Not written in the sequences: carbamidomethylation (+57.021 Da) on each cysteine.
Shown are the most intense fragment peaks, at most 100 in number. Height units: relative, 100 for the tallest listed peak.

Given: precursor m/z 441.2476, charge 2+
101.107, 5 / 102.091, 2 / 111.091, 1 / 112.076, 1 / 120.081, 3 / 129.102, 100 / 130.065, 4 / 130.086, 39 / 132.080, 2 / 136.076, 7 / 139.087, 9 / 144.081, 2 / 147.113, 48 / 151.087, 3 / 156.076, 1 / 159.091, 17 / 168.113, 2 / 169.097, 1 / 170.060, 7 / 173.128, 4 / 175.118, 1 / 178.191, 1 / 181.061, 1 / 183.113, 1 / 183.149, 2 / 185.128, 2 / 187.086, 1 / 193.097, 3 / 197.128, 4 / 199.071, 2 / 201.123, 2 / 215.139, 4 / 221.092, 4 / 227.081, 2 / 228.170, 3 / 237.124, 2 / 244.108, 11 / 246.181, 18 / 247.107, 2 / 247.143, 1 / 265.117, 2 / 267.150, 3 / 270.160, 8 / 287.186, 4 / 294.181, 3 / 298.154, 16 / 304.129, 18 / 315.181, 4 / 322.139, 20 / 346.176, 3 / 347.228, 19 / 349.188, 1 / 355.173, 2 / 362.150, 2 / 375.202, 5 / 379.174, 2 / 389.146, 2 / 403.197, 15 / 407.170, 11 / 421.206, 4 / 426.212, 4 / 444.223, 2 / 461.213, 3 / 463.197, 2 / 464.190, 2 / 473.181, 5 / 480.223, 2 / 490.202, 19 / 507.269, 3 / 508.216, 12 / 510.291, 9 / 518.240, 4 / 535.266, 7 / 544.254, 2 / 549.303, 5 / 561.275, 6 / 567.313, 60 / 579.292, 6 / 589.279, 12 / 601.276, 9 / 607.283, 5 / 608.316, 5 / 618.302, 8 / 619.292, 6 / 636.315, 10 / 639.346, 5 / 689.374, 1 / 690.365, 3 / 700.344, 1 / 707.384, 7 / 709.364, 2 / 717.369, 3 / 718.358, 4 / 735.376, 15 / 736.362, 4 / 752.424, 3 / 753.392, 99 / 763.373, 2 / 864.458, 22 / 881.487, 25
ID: KWGYTVK - confident, 99%
Mods: none
Elemental formula: C43H64N10O10
Theoretical neutral mass: 880.4807 Da
Precursor error: -0.0 ppm
Backbone bonds with an ion: 6 of 6
Residues the ladder does not order: none
Annotation: 129.10 y1-H2O, 753.39 y6, 567.31 y5, 147.11 y1, 130.09 y1-NH3, 881.49 prec, 322.14 internal GYT, 347.23 y3, 304.13 internal GYT-H2O, 246.18 y2, 159.09 immonium W, 298.15 b2-NH3, 735.38 b6, 508.22 internal WGYT, 407.17 internal WGY, 244.11 internal WG, 636.32 b5, 510.29 y4, 618.30 b5-H2O, 535.27 b4, 707.38 a6, 136.08 immonium Y, 619.29 b5-NH3, 608.32 a5, 101.11 a1, 549.30 y5-H2O, 221.09 internal GY, 718.36 b6-NH3, 173.13 internal TV-CO, 287.19 a2, 421.21 internal GYTV, 736.36 y6-NH3, 315.18 b2, 518.24 b4-NH3, 228.17 y2-H2O, 717.37 b6-H2O, 507.27 a4, 193.10 internal GY-CO, 265.12 internal YT, 355.17 b3-NH3, 247.11 internal YT-H2O, 201.12 internal TV, 237.12 internal YT-CO, 183.11 internal TV-H2O

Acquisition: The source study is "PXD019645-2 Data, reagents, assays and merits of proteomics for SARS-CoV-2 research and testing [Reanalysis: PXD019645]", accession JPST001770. Enzyme used for proteolysis: trypsin. Data acquired on Orbitrap Fusion Lumos.